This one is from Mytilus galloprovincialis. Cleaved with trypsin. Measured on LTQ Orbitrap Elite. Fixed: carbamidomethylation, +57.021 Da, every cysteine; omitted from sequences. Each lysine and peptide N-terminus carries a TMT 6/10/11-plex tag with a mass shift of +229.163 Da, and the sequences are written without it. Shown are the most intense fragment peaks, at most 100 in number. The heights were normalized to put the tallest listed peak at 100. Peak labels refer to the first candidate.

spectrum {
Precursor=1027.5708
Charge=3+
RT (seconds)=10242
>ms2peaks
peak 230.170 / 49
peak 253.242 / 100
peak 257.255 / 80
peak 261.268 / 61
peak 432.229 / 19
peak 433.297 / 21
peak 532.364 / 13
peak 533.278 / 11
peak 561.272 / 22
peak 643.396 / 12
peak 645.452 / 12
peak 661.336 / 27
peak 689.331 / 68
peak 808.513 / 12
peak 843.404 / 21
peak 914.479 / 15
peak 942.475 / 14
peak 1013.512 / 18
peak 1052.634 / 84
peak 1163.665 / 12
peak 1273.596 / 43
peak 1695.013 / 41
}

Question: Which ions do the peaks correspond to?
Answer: cleaved tag at 230.170 | b2 at 432.229 | y2 at 433.297 | y3 at 532.364 | a3 at 533.278 | b3 at 561.272 | int. PTSK at 643.396 | y4 at 645.452 | a4 at 661.336 | b4 at 689.331 | y5 at 808.513 | b6 at 843.404 | a7 at 914.479 | b7 at 942.475 | b8 at 1013.512 | y7 at 1052.634 | b10 at 1273.596 | y11 at 1695.013

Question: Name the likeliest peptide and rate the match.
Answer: SDEQPGVAMELPTSKPFYLVGK
P(correct): 99%
Lower-ranked matches: none

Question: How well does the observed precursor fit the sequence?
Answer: Calculated m/z 1027.5697 implies an error of +1.1 ppm.

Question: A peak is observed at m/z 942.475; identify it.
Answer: At m/z 942.475 the ion is b7, which denotes the first 7 residues (SDEQPGV), charge 1+.